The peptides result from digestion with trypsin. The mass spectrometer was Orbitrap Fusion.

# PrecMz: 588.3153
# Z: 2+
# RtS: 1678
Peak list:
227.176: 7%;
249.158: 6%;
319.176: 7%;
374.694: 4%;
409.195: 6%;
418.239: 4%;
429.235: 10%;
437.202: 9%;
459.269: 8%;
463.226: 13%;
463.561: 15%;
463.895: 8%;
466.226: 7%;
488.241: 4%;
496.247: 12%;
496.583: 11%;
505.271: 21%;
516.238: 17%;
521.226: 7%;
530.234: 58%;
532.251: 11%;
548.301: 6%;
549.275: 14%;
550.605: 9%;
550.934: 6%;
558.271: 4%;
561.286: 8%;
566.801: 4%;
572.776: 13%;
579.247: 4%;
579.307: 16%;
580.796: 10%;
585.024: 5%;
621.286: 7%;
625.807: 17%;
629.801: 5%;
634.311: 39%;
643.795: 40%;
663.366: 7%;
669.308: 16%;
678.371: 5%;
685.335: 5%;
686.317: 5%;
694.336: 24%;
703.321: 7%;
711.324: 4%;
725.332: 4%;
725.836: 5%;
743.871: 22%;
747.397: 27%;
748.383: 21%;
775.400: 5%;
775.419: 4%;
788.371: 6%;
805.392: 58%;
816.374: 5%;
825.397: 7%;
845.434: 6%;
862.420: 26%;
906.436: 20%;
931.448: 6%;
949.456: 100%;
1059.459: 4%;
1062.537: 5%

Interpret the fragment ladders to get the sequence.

The precursor ion (m/z 588.3153, charge 2+) has a neutral mass of 1174.616 Da.

The y ions, taken from the C-terminus, build up from water plus a proton (19.018):
y ion 319.176: +300.158 = a gap that this step does not resolve
y ion 418.239: +99.063 = V
y ion 505.271: +87.032 = S
y ion 634.311: +129.040 = E
y ion 747.397: +113.086 = L/I
y ion 862.420: +115.023 = D
y ion 949.456: +87.036 = S
y ion 1062.537: +113.081 = L/I
From the final y ion to the whole peptide (MH+): 113.09 = L/I

b fragments, read from the N-terminus, starting with one proton (1.007):
b2 227.176: +226.169 = maybe L/I + L/I
b4 429.235: +202.059 = a gap consistent with A + M, or D + S

From these steps alone: LLSDLESV(300.158 Da). L stands for leucine or isoleucine, which have the same mass.

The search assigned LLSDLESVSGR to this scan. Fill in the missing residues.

SGR weighs 300.155, for the gap of 300.158.
Calculated mass 1174.619 Da; observed 1174.616 Da.

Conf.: 0.99
Identified fragments: 319.176 (y3); 418.239 (y4); 505.271 (y5); 634.311 (y6); 747.397 (y7); 862.420 (y8); 949.456 (y9); 1062.537 (y10); 227.176 (b2); 429.235 (b4); 488.241 (y5-NH3); 931.448 (y9-H2O); 466.226 (y9-H2O²⁺); 579.307 (precursor-H2O²⁺)